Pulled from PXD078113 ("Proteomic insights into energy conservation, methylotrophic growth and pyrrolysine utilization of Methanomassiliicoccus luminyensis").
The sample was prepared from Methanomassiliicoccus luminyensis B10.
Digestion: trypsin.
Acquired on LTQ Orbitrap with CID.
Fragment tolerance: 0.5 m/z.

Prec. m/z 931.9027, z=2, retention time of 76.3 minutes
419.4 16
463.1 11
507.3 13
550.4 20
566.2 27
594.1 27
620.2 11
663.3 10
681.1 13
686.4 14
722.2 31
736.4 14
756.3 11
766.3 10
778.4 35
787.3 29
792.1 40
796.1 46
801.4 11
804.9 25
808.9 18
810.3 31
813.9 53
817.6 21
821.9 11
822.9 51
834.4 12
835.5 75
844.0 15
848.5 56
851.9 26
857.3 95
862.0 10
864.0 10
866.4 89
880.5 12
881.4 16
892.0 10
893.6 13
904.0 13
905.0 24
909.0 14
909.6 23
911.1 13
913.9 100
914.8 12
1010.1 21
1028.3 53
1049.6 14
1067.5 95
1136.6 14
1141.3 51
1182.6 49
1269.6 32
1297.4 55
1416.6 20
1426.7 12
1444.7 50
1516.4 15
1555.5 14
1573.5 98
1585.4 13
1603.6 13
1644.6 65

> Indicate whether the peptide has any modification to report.
None to report.

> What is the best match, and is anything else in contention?
SDDEFKLTMDDFEASL, high, 99%

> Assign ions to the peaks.
y5 = 566.2 | y6 +D = 681.1 | y7 +D = 796.1 | y9 +TM = 1028.3 | y10 +L = 1141.3 | y11 +K = 1269.6 | y12 +F = 1416.6 | b5 = 594.1 | b6 +K = 722.2 | b7 +L = 835.5 | b9 +TM = 1067.5 | b10 +D = 1182.6 | b11 +D = 1297.4 | b12 +F = 1444.7 | b13 +E = 1573.5 | b13++ = 787.3 | b14 +A = 1644.6 | b14++ = 822.9 | b15++ +S = 866.4 | y6-H2O = 663.3 | b12-H2O = 1426.7 | b13-H2O = 1555.5

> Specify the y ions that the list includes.
y5, y6, y7, y9, y10, y11 and y12.

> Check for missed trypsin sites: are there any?
missed=1; after K6.